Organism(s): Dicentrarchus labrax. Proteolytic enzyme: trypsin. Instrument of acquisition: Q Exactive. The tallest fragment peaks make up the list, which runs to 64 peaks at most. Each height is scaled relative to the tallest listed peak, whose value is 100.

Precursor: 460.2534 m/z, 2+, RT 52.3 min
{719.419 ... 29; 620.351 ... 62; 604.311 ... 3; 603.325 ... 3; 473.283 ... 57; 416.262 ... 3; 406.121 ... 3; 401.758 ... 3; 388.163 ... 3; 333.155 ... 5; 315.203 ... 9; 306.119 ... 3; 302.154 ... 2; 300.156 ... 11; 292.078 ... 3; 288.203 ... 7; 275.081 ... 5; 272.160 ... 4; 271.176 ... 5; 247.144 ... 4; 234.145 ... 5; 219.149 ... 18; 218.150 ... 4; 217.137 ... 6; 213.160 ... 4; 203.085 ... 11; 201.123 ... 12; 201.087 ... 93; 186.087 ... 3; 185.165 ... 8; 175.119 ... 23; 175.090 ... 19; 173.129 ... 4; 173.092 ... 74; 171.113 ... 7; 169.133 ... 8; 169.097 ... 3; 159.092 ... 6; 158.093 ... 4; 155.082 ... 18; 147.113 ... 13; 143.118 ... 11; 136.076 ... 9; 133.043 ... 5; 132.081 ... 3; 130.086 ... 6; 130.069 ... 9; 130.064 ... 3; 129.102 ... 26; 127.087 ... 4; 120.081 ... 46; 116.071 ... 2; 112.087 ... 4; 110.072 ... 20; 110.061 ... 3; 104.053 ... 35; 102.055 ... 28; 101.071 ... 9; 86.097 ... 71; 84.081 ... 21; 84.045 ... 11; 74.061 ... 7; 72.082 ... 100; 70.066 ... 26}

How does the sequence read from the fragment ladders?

Precursor record: m/z 460.2534 | charge 2+ | neutral mass 918.492 Da.

From the C-terminus, the y series, with water plus one proton (19.018) as its origin:
y1 175.119: +156.101 = R
y2 288.203: +113.084 = L/I
y3 416.262: +128.059 = Q
y4 473.283: +57.021 = G
y5 620.351: +147.068 = F
y6 719.419: +99.068 = V
End of the y ladder to MH+: 200.08 = possibly A + E

b ladder from the N-terminus, baseline proton = 1.007:
b2 201.087: +200.080 = possibly A + E
b3 300.156: +99.069 = V

So far the sequence reads [200.080 Da]VFGQLR, with masses in place of the unread parts. Each L may be isoleucine.

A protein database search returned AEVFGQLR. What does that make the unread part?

200.080 Da is AE, whose residues add up to 200.080.
Whole peptide: calculated 918.492 Da, measured 918.492.

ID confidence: 99%
Annotation:
mz,ion
72.082,immonium V
84.045,immonium E-18
86.097,immonium L/I
101.071,immonium Q
102.055,immonium E
112.087,immonium R-17
120.081,immonium F
158.093,y1-17
173.092,a2
175.119,y1
186.087,internal GQ
201.087,b2
219.149,internal VF-28
247.144,internal VF
271.176,y2-17
272.160,a3
288.203,y2
300.156,b3
333.155,internal FGQ
416.262,y3
473.283,y4
603.325,y5-17
620.351,y5
719.419,y6